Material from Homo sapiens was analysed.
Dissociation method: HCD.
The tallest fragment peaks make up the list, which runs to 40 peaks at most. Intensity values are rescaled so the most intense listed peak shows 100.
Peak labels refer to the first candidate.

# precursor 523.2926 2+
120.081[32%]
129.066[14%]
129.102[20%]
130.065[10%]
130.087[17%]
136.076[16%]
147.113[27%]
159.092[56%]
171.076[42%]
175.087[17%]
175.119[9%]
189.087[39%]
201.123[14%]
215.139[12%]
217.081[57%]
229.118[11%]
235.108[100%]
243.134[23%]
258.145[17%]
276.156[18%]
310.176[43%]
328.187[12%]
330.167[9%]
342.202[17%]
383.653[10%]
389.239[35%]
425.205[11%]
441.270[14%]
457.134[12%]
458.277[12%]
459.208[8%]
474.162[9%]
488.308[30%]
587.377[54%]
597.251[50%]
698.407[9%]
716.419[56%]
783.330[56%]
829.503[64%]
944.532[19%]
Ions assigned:
147.113,y1 +K
276.156,y2 +E
389.239,y3 +L
488.308,y4 +V
587.377,y5 +V
716.419,y6 +E
829.503,y7 +L
944.532,y8 +D
217.081,b2 +TD
330.167,b3 +L
459.208,b4 +E
129.102,y1-H2O
130.087,y1-NH3
258.145,y2-H2O
698.407,y6-H2O
189.087,a2
201.123,int. DL-CO
215.139,int. LE-CO
229.118,int. DL
243.134,int. LE
310.176,int. EVV-H2O
328.187,int. EVV
342.202,int. LEV
441.270,int. LEVV
Possible identities:
- TDLEVVLEK, firm, 99%
Modified residues: none; Chemical formula: C46H80N10O17; Precursor error: +0.3 ppm; Bond coverage: 8 of 8; Taxon: Homo sapiens; Order not fixed by the main ion series: none